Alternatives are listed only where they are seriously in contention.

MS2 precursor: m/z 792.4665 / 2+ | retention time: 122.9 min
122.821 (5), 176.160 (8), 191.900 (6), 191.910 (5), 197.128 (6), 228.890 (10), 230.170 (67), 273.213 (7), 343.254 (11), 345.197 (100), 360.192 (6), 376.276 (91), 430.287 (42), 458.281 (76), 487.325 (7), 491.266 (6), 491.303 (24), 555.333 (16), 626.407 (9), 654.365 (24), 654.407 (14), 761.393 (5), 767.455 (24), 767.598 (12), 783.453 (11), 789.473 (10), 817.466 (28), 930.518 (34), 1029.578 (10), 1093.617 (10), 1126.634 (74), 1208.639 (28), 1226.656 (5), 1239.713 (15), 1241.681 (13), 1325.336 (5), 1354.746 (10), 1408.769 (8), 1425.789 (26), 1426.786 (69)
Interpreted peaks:
| m/z | ion |
|---|---|
| 376.276 | y(1) |
| 491.303 | y(2) |
| 654.365 | y(3) |
| 767.455 | y(4) |
| 930.518 | y(5) |
| 1029.578 | y(6) |
| 1126.634 | y(7) |
| 1239.713 | y(8) |
| 345.197 | b(1) |
| 458.281 | b(2) |
| 555.333 | b(3) |
| 654.407 | b(4) |
| 817.466 | b(5) |
| 1093.617 | b(7) |
| 1208.639 | b(8) |
| 430.287 | a(2) |
| 626.407 | a(4) |
| 789.473 | a(5) |
| 783.453 | p-H2O²⁺ |
| 197.128 | internal PV |
| 360.192 | internal PVY |
| 230.170 | whole tag |
Candidate: (tmt)-DLPVYLYDK(tmt) [90%]
Mods: a TMT 6/10/11-plex tag on the N-terminus and a TMT 6/10/11-plex tag on K9
Molecular formula: C70[13C]8H120N12[15N]2O20
Calculated monoisotopic mass: 1582.9012 Da
Intensity explained: 77%
Cleavages seen: 8 of 8
Protein: Rhodanese-like domain-containing protein (BWR10_08045, A0A2A5L730)
Stretches of unproven order: none

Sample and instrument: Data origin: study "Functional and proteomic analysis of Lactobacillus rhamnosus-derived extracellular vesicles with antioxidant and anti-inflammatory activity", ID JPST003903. The sample under study is from Lacticaseibacillus rhamnosus. Sample details: strain: BS-Pro-8 (KCTC 15876BP); material: bacterial vesicles (extracellular vesicles and cell-derived vesicles, pooled); method: TMT 6-plex, nano-LC C18, Orbitrap Exploris 480; tmt channels: extracellular vesicles and cell-derived vesicles. Proteins were proteolysed with trypsin. Fragmentation: HCD.